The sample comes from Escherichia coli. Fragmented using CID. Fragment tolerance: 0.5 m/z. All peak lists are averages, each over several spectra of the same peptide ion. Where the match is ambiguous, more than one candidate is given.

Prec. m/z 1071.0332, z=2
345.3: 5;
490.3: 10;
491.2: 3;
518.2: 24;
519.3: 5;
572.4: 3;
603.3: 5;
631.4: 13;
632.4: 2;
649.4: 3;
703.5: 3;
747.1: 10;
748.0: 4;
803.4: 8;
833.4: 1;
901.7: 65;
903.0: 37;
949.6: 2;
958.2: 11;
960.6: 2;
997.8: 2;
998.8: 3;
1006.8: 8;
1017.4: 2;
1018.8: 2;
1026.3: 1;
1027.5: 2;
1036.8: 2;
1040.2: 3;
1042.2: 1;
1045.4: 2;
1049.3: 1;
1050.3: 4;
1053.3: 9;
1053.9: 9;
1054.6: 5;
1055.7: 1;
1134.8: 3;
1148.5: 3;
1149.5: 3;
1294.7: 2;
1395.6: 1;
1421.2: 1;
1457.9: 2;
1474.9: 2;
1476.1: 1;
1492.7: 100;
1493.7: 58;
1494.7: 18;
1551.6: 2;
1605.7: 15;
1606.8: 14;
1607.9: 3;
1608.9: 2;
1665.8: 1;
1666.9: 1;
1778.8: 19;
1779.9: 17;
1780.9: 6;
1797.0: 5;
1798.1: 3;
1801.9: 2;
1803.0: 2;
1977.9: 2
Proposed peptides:
* EPIPVIPTC[Carbamidomethyl]HYMMGGIPTK (confidence 0.99)
Elemental formula: C96H153N23O26S3
Calculated monoisotopic mass: 2140.0519 Da
Explained intensity: 73%
Bond coverage: 9 of 18
Organism: Escherichia coli
Ions assigned: 345.3 y3, 490.3 y9-H2O 2+, 518.2 b5-H2O, 519.3 b5-H2O M+1, 572.4 y6, 631.4 b6-H2O, 632.4 b6-H2O M+1, 649.4 b6, 703.5 y7, 747.1 y13 2+, 803.4 y14 2+, 901.7 y16 2+, 958.2 y17 2+, 1006.8 y18 2+, 1134.8 y10, 1492.7 y13, 1493.7 y13 M+1, 1605.7 y14, 1606.8 y14 M+1, 1665.8 b15-H2O, 1666.9 b15-H2O M+1, 1778.8 b16-H2O, 1779.9 b16-H2O M+1, 1797.0 b16, 1798.1 b16 M+1, 1801.9 y16, 1803.0 y16 M+1